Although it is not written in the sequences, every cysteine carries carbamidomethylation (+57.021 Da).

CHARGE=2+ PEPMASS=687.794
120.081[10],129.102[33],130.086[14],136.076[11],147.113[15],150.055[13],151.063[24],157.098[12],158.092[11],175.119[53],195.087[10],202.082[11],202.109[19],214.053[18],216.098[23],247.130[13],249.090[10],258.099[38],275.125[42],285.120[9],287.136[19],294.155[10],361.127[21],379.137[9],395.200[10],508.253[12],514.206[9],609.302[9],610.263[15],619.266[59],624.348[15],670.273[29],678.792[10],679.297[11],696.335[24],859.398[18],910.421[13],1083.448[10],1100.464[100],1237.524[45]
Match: HHD(-18.01)GSYSTFGER, toss-up; alternatively HHDGS(-18.01)YSTFGER, long shot
The fragments leave the site open.
Measured neutral mass: 1373.573 Da
Fragment matches (first sequence):
| m/z | ion |
|---|---|
| 120.081 | immonium F |
| 136.076 | immonium Y |
| 158.092 | y1-NH3 |
| 175.119 | y1 |
| 247.130 | a2 |
| 275.125 | b2 |
| 287.136 | y2-NH3 |
| 379.137 | HD(-18.01)GS internal |
| 508.253 | y4 |
| 609.302 | y5 |
| 610.263 | y11-H2O++ |
| 619.266 | y11++ |
| 678.792 | prec-H2O++ |
| 679.297 | prec-H2O++ M+1 |
| 696.335 | y6 |
| 859.398 | y7 |
| 1083.448 | y10-NH3 |
| 1100.464 | y10 |
| 1237.524 | y11 |

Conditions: The sample was digested using trypsin. The spectra come from Q Exactive, and fragmentation was by HCD.